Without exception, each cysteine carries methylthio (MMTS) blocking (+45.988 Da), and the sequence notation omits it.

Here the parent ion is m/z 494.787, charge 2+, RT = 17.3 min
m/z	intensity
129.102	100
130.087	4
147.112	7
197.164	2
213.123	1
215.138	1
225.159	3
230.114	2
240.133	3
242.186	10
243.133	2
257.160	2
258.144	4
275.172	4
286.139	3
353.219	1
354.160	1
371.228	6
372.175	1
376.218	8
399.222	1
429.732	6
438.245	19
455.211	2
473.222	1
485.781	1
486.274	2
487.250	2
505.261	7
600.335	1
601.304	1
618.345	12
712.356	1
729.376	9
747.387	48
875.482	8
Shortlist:
- LKEIETQK: high, 99%
Mods: none | Formula: C43H77N11O15 | Monoisotopic mass: 987.5601 Da | Bonds covered: 7 of 7 | Taxon: Homo sapiens | Observed mass: 987.559 Da
Fragment assignments:
129.102 y1-H2O
130.087 y1-NH3
147.112 y1
215.138 int. EI-CO
225.159 b2-NH3
230.114 int. TQ
242.186 b2
243.133 int. EI
257.160 y2-H2O
258.144 y2-NH3
275.172 y2
353.219 b3-H2O
371.228 b3
372.175 int. EIE
376.218 y3
429.732 y7-NH3^2
438.245 y7^2
473.222 int. EIET
485.781 precursor-H2O^2
486.274 precursor-NH3^2
487.250 y4-H2O
505.261 y4
600.335 y5-H2O
618.345 y5
729.376 y6-H2O
747.387 y6
875.482 y7

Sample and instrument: Material from Homo sapiens was analysed. The sample: material: purified full-length ORF2p protein; treatment: BS3 cross-linker. Digestion enzyme: trypsin. Instrument: Orbitrap Exploris 480; fragmentation: HCD.